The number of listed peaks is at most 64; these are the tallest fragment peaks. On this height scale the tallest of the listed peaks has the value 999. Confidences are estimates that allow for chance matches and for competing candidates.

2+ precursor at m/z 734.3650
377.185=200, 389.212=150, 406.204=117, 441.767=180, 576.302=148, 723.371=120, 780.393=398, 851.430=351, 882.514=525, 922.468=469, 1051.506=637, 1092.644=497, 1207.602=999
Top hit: M(+15.99)IGVEAAGFGLDSGK, probability 99%
Modified residues: oxidation on M1
Share of listed intensity explained: 65%
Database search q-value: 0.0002
Ions assigned:
576.302 y6
723.371 y7
780.393 y8
851.430 y9
922.468 y10
1051.506 y11
1207.602 y13

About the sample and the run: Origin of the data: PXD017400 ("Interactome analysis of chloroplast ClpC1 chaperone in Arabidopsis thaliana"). This sample is of Arabidopsis thaliana origin. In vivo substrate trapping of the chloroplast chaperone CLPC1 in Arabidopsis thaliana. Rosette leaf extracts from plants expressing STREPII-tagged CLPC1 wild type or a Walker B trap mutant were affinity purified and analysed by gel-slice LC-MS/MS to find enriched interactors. Conditions of this sample: material: rosette leaf, StrepTactin affinity eluate. Digested with trypsin. Mass spectrometer used: Q Exactive.